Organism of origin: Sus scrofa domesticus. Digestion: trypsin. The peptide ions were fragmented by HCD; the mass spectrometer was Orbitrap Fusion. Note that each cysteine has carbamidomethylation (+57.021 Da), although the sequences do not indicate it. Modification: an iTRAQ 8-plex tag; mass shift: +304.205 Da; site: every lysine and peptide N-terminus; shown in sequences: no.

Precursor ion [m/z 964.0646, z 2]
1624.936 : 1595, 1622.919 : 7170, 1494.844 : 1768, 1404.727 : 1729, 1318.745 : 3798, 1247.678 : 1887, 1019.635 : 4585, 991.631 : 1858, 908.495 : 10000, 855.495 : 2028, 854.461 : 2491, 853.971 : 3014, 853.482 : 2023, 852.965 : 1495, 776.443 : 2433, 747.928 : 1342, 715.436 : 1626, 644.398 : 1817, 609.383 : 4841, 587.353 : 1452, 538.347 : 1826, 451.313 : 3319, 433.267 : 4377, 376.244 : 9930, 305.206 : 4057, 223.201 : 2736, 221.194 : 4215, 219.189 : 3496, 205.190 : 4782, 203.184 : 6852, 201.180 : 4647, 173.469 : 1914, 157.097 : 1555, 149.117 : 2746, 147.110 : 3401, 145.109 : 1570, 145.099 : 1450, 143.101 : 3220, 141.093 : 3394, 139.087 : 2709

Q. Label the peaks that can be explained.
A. {"451.313": "y1", "538.347": "y2", "609.383": "y3", "908.495": "y6", "1494.844": "y9", "747.928": "y9^2", "776.443": "y10^2", "376.244": "b1", "433.267": "b2", "587.353": "b4", "1019.635": "b5", "1318.745": "b8", "644.398": "internal GPGK"}

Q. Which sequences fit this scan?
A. AGPGKPSDASK
P(correct): 0.99

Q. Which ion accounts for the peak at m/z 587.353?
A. m/z 587.353 is b4: the first 4 residues (AGPG), charge 1+.

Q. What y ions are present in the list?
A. y1, y2, y3, y6, y9 and y10.

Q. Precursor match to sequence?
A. The error is -8.1 ppm, given a calculated m/z of 964.0724.